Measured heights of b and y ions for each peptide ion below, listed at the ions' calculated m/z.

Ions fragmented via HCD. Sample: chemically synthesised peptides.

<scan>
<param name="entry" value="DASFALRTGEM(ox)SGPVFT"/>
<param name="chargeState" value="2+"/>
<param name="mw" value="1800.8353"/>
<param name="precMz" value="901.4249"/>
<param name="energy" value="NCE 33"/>
<mass>120.066 187.071 267.134 274.103 421.172 463.255 492.209 520.277 524.757 598.274 605.293 607.309 641.790 670.301 718.827 761.394 768.362 862.442 919.463 1048.506 1195.541 1197.557 1282.573 1310.641 1339.595 1381.678 1535.716</mass>
<h>70 290 999 360 120 240 320 70 60 110 90 40 40 130 100 669 40 230 230 490 250 90 180 70 829 30 30</h>
<annotation>"y1+" "b2+" "y2+" "b3+" "b4+" "y4+" "b5+" "y5+" "b10++" "b11++" "b6+" "y6+" "b12++" "b13++" "b14++" "b7+" "b15++" "b8+" "b9+" "b10+" "b11+" "y11+" "b12+" "y12+" "b13+" "y13+" "b15+"</annotation>
</scan>

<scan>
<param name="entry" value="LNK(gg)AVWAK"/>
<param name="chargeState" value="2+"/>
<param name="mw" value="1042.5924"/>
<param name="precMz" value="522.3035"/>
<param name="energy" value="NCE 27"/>
<mass>147.113 218.150 228.134 404.229 408.740 413.732 449.251 465.761 470.272 503.298 541.309 574.335 640.378 816.473 826.457 897.494 930.516</mass>
<h>420 450 390 799 280 50 10 839 420 390 150 999 250 919 180 210 579</h>
<annotation>"y1+" "y2+" "b2+" "y3+" "y6++" "b6++" "b7++" "y7++" "b3+" "y4+" "b4+" "y5+" "b5+" "y6+" "b6+" "b7+" "y7+"</annotation>
</scan>

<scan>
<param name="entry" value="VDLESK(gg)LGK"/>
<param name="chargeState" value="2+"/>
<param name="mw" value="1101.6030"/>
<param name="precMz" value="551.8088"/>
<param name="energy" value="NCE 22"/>
<mass>147.113 204.134 215.103 317.218 328.187 444.761 457.229 502.275 544.261 559.356 646.388 775.431 786.399 888.515 899.483 956.505 1003.542</mass>
<h>100 280 559 220 260 999 250 370 50 180 809 719 100 749 210 110 350</h>
<annotation>"y1+" "y2+" "b2+" "y3+" "b3+" "y7++" "b4+" "y8++" "b5+" "y4+" "y5+" "y6+" "b6+" "y7+" "b7+" "b8+" "y8+"</annotation>
</scan>

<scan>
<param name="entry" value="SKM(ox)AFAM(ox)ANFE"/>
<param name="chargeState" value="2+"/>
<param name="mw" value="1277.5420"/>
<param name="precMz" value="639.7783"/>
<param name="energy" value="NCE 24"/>
<mass>148.060 216.134 295.129 363.170 400.177 409.172 434.207 480.209 492.717 566.252 581.275 627.244 652.312 698.281 799.348 845.350 870.385 984.428 1063.422 1131.496</mass>
<h>210 200 999 60 60 130 200 190 430 789 470 160 290 250 290 60 260 749 70 100</h>
<annotation>"y1+" "b2+" "y2+" "b3+" "b7++" "y3+" "b4+" "y4+" "b9++" "b10++" "b5+" "y5+" "b6+" "y6+" "b7+" "y7+" "b8+" "b9+" "y9+" "b10+"</annotation>
</scan>

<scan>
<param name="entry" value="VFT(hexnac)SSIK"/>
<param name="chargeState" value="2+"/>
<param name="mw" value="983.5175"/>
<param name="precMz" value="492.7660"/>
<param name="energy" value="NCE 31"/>
<mass>147.113 247.144 260.197 347.229 434.261 738.388 885.456</mass>
<h>300 789 500 869 999 969 310</h>
<annotation>"y1+" "b2+" "y2+" "y3+" "y4+" "y5+" "y6+"</annotation>
</scan>

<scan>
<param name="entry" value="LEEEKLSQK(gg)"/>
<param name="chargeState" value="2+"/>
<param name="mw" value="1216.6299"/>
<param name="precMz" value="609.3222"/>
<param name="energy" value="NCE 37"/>
<mass>243.134 261.156 315.161 372.177 389.214 476.246 501.219 589.330 629.314 717.425 742.398 846.468 957.489 975.511 1104.553</mass>
<h>859 999 230 400 160 340 90 80 230 260 260 220 240 549 230</h>
<annotation>"b2+" "y1+" "b5++" "b3+" "y2+" "y3+" "b4+" "y4+" "b5+" "y5+" "b6+" "y6+" "b8+" "y7+" "y8+"</annotation>
</scan>

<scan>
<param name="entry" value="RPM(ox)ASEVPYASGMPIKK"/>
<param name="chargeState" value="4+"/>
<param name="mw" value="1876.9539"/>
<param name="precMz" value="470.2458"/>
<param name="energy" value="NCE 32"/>
<mass>147.113 201.102 243.176 254.161 275.208 280.136 344.658 364.535 380.723 388.292 394.192 401.197 416.241 442.718 472.234 485.345 497.773 546.299 559.266 595.834 616.385 673.407 688.308 739.390 760.439 787.377 831.476 994.539 1091.592</mass>
<h>120 60 110 120 130 40 30 120 40 30 20 60 50 20 100 380 70 480 90 20 20 80 999 10 190 190 360 130 20</h>
<annotation>"y1+" "b3++" "y4++" "b2+" "y2+" "b5++" "b6++" "y10+++" "y7++" "y3+" "b7++" "b3+" "y8++" "b8++" "b4+" "y4+" "y9++" "y10++" "b5+" "y11++" "y5+" "y6+" "b6+" "y14++" "y7+" "b7+" "y8+" "y9+" "y10+"</annotation>
</scan>